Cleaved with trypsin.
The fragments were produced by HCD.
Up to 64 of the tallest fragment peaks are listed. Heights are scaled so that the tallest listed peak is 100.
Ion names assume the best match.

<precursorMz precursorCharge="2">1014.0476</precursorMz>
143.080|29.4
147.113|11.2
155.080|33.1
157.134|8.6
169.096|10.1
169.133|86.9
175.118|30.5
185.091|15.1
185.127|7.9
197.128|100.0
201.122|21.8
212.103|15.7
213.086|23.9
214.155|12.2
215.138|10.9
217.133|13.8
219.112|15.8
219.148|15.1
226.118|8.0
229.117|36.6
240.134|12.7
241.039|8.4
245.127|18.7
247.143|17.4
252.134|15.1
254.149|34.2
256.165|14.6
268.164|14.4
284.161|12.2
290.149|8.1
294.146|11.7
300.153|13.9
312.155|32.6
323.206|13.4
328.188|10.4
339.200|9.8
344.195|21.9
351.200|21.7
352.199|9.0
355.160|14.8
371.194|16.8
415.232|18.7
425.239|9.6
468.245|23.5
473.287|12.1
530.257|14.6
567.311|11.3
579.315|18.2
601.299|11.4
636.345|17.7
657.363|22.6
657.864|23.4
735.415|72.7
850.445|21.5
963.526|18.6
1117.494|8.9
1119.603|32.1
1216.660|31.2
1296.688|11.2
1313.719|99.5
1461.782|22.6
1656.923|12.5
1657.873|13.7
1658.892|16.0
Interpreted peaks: 175.118: y1, 473.287: y4, 636.345: y5, 735.415: y6, 850.445: y7, 963.526: y8, 1119.603: y10, 1216.660: y11, 1313.719: y12, 657.363: y12(2+), 1656.923: y15, 143.080: b2, 256.165: b3, 371.194: b4, 468.245: b5, 567.311: b6, 1296.688: y12-17, 252.134: PPG internal, 254.149: PGV internal, 300.153: AID internal, 312.155: DPV internal, 328.188: VID internal, 344.195: PVF internal, 351.200: PPGV internal, 425.239: IDPV internal, 579.315: PPGVID internal, 657.864: y12(2+) iso1
Plausible peptides: {"AAIDPVFPPGVIDVYGIQR": "high"}
Molecular formula: C95H147N23O26
Calculated mass: 2026.0888 Da
Mass error: -4.0 ppm
Matched intensity: 49%
Observed mass: 2026.081 Da